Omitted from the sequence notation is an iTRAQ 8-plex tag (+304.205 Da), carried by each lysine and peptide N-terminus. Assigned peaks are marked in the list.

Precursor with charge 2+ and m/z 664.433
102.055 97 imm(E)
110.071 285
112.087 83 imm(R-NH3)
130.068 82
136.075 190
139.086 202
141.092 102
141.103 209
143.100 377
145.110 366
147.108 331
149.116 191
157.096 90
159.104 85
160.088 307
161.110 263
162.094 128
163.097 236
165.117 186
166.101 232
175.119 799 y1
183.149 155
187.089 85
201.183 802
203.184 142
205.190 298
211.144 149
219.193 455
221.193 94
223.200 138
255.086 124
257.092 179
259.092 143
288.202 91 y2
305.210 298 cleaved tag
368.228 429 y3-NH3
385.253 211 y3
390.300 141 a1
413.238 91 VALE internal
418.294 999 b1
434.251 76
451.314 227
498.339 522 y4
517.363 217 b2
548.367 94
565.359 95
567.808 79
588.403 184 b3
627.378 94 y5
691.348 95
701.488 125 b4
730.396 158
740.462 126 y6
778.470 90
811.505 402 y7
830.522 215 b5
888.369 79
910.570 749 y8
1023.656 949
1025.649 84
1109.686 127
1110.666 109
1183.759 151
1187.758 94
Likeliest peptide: LVALEIPLR
Estimated confidence: confident
PTMs: only the fixed ones; Elemental formula: C55[13C]7H110N15[15N]O15; Explained intensity: 39%; Cleavages seen: 8 of 8; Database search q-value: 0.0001; From protein: Reelin (A0A3Q1G868); Position in protein: 2266-2274; Protein's organism: Acanthochromis polyacanthus; Observed mass: 1326.851 Da; Order not fixed by the main ion series: none

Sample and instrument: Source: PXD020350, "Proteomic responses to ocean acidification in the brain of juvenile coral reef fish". The origin of the sample is Acanthochromis polyacanthus. Sample conditions: material: whole brain; time: juvenile, 5 weeks old; extract: protein, tryptic peptides, SCX fractionated; mixed channels: control and elevated CO2 (short-term, long-term, inter-generational) for sensitive and tolerant parental phenotypes. Proteolysis was carried out with trypsin. The mass spectrometer was Q Exactive HF.